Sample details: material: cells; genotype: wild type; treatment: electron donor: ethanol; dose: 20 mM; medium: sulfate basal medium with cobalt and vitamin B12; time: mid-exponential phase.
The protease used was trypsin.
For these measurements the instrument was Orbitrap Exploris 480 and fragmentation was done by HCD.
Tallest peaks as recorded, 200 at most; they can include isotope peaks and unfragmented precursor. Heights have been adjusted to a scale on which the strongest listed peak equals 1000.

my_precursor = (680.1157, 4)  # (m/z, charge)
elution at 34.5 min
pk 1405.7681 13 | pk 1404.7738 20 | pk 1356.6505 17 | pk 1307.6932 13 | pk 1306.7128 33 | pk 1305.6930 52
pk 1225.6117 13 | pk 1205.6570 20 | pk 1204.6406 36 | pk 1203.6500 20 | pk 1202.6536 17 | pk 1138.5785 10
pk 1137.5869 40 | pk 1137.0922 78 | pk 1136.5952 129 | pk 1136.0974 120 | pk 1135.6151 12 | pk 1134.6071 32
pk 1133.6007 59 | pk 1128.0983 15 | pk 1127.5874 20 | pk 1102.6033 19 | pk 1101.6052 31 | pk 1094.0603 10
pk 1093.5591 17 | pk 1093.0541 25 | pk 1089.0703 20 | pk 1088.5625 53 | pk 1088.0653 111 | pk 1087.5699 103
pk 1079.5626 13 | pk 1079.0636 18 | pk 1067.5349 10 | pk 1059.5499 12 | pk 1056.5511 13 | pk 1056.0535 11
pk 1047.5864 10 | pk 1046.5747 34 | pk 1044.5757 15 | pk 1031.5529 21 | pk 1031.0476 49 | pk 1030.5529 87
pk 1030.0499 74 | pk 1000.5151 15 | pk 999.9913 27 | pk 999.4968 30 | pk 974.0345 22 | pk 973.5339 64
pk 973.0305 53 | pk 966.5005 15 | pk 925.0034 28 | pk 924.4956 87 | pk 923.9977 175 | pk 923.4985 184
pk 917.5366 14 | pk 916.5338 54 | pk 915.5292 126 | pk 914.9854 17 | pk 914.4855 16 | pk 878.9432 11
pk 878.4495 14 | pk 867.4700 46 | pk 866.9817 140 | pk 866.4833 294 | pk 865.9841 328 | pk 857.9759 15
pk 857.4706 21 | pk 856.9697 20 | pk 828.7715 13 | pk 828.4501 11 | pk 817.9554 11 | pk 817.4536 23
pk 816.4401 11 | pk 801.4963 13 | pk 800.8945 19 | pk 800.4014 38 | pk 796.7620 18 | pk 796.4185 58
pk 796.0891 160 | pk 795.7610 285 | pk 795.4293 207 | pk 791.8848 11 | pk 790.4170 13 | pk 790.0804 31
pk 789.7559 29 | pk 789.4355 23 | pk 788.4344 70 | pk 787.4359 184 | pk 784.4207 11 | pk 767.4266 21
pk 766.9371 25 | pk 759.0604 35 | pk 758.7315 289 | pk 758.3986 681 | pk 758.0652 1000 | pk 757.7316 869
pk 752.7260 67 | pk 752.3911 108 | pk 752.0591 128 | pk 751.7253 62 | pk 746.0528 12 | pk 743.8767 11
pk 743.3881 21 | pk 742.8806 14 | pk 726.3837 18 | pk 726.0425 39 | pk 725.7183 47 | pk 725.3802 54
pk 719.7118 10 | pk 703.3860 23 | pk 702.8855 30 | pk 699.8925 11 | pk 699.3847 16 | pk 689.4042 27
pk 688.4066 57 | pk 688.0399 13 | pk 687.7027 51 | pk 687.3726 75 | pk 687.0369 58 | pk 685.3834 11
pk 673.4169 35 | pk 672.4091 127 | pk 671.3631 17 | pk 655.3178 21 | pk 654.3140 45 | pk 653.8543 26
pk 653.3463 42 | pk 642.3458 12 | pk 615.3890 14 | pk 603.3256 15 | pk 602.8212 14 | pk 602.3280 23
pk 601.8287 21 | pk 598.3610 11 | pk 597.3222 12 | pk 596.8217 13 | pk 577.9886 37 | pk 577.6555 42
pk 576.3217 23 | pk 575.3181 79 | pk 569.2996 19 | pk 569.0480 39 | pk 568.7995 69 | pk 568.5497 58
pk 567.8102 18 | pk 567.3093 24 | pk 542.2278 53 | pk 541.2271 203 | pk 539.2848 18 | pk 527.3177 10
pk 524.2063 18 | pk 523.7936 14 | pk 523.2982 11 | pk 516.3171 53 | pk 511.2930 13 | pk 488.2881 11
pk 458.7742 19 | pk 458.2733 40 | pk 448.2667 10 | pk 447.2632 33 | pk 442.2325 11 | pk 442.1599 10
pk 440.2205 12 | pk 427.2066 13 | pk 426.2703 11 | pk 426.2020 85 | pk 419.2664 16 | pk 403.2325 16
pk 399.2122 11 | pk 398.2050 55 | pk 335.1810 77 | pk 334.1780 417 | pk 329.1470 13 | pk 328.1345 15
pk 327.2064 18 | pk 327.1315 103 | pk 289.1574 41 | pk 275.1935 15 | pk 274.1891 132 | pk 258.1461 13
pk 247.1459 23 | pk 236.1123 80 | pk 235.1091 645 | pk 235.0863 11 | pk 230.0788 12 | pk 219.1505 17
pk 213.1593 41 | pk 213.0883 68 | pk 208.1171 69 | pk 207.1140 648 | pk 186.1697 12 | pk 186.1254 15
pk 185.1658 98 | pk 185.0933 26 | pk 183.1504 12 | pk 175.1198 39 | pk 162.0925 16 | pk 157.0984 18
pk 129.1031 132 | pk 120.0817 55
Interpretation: SFVLPDNVDPTKVTASMKDGVLEVR (firm)
Mods: none; Theoretical neutral mass: 2716.4106 Da; Intensity explained: 85%; Cleavages seen: 23 of 24; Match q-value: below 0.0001; Source protein: Hsp20/alpha crystallin family protein (C3Y92_06050, A0A4P6HJQ2); Position in protein: 111-135; Neutral mass: 2716.434 Da; Order not shown by the fragments: S1-F2
Fragment ions: 120.0817 immonium F, 129.1031 int. GV-CO, 157.0984 int. GV, 175.1198 y1, 185.0933 int. PD-CO, 185.1658 int. VL-CO, 186.1697 int. VL-CO M+1, 207.1140 a2, 208.1171 a2 M+1, 213.0883 int. PD, 213.1593 int. VL, 219.1505 int. FV-CO, 230.0788 int. DN, 235.1091 b2, 236.1123 b2 M+1, 247.1459 int. FV, 274.1891 y2, 275.1935 y2 M+1, 327.1315 int. PDN, 327.2064 int. PTK, 328.1345 int. PDN M+1, 329.1470 int. DNV, 334.1780 b3, 335.1810 b3 M+1, 403.2325 y3, 419.2664 a4, 426.2020 int. PDNV, 426.2703 int. PTKV, 427.2066 int. PDNV M+1, 442.2325 int. DPTK, 447.2632 b4, 448.2667 b4 M+1, 458.2733 y8²⁺, 458.7742 y8²⁺ M+1, 516.3171 y4, 523.7936 y9²⁺, 541.2271 int. PDNVD, 542.2278 int. PDNVD M+1, 567.3093 y10²⁺, 567.8102 y10²⁺ M+1, 577.6555 y16³⁺, 577.9886 y16³⁺ M+1, 596.8217 y22⁴⁺, 598.3610 y5-NH3, 602.8212 y11²⁺, 603.3256 y11²⁺ M+1, 615.3890 y5, 653.3463 y12²⁺, 672.4091 y6, 673.4169 y6 M+1, 687.0369 y19³⁺, 687.3726 y19³⁺ M+1, 687.7027 y19³⁺ M+2, 688.0399 y19³⁺ M+3, 702.8855 y13²⁺, 703.3860 y13²⁺ M+1, 725.3802 y20³⁺, 725.7183 y20³⁺ M+1, 757.7316 y21³⁺, 758.0652 y21³⁺ M+1, 758.3986 y21³⁺ M+2, 758.7315 y21³⁺ M+3, 766.9371 y14²⁺, 787.4359 y7, 788.4344 y7 M+1, 789.4355 y7 M+2, 795.4293 y22³⁺, 795.7610 y22³⁺ M+1, 796.0891 y22³⁺ M+2, 796.4185 y22³⁺ M+3, 817.4536 y15²⁺, 817.9554 y15²⁺ M+1, 828.4501 y23³⁺, 856.9697 y16-H2O²⁺, 857.4706 y16-H2O²⁺ M+1, 857.9759 y16-H2O²⁺ M+2, 865.9841 y16²⁺, 866.4833 y16²⁺ M+1, 866.9817 y16²⁺ M+2, 914.4855 y17-H2O²⁺, 914.9854 y17-H2O²⁺ M+1, 915.5292 y8, 916.5338 y8 M+1, 917.5366 y8 M+2, 923.4985 y17²⁺, 923.9977 y17²⁺ M+1, 924.4956 y17²⁺ M+2, 925.0034 y17²⁺ M+3, 973.0305 y18²⁺, 973.5339 y18²⁺ M+1, 974.0345 y18²⁺ M+2, 1030.0499 y19²⁺, 1030.5529 y19²⁺ M+1, 1031.0476 y19²⁺ M+2, 1031.5529 y19²⁺ M+3, 1046.5747 y9, 1047.5864 y9 M+1, 1079.0636 y20-NH3²⁺, 1079.5626 y20-NH3²⁺ M+1, 1087.5699 y20²⁺, 1088.0653 y20²⁺ M+1, 1088.5625 y20²⁺ M+2, 1089.0703 y20²⁺ M+3, 1093.0541 b21-NH3²⁺, 1093.5591 b21-NH3²⁺ M+1, 1094.0603 b21-NH3²⁺ M+2, 1127.5874 y21-NH3²⁺, 1128.0983 y21-NH3²⁺ M+1, 1133.6007 y10, 1134.6071 y10 M+1, 1135.6151 y10 M+2, 1136.0974 y21²⁺, 1136.5952 y21²⁺ M+1, 1137.0922 y21²⁺ M+2, 1137.5869 y21²⁺ M+3, 1204.6406 y11, 1305.6930 y12, 1306.7128 y24-H2O²⁺, 1404.7738 y13, 1405.7681 y13 M+1